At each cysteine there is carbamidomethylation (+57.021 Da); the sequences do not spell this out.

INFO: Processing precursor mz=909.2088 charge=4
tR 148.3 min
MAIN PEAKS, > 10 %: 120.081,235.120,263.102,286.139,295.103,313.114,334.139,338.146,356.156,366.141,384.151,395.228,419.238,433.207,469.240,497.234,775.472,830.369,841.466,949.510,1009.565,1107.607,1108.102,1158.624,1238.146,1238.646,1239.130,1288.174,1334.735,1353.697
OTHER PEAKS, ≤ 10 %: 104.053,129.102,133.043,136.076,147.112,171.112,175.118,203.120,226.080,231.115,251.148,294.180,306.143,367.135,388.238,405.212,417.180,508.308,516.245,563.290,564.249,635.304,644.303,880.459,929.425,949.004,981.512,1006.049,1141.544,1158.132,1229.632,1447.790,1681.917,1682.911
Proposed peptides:
1) [Gln->pyro-Glu]-QNSAIFDAVMVCTGFLTNPHLPLDSFPGILTFK (0.99)
Theoretical neutral mass: 3632.8047 Da | Mass error: +0.4 ppm | Matched intensity: 84% | Cleavages seen: 19 of 32 | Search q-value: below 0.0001 | Species: Mus musculus | Neutral mass: 3632.806 Da
Peak identities:
- b4+, 384.151
- b4-H2O+, 366.141
- y12+, 1334.735
- b5+, 497.234
- immonium F, 120.081
- y7+, 775.472
- b3+, 313.114
- b3-H2O+, 295.103
- y22++ 13C, 1238.646
- int(FDA), 334.139
- a5+, 469.240
- y20++ 13C, 1108.102
- a4+, 356.156
- b8+, 830.369
- int(PH), 235.120
- y21++ 13C, 1158.624
- int(FD), 263.102
- int(DAV), 286.139
- y3+, 395.228
- int(FDAV), 433.207
- y22++, 1238.146
- y17++ 13C, 949.510
- y20++, 1107.607
- y15++, 841.466
- y9+, 1009.565
- int(VM-CO), 203.120
- b9+, 929.425
- y21++, 1158.132
- b6+, 644.303
- y1-H2O+, 129.102
- y15+ 13C, 1682.911
- int(DAVM), 417.180
- y2+, 294.180
- immonium C(cam), 133.043
- y1+, 147.112
- immonium M, 104.053
- y15+, 1681.917
- y4+, 508.308
- y17++, 949.004
- int(HL), 251.148
- b11-H2O+, 1141.544
- y22-NH3++, 1229.632
- int(AV), 171.112
- int(TGF), 306.143
- int(VM), 231.115
- b2+, 226.080
- y7++, 388.238

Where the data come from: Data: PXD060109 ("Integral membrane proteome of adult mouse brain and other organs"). Sample source (organism): Mus musculus. Conditions of this sample: genotype: wild type; material: lung; extract: integral membrane fraction (carbonate-extracted); time: adult. The proteins underwent trypsin digestion.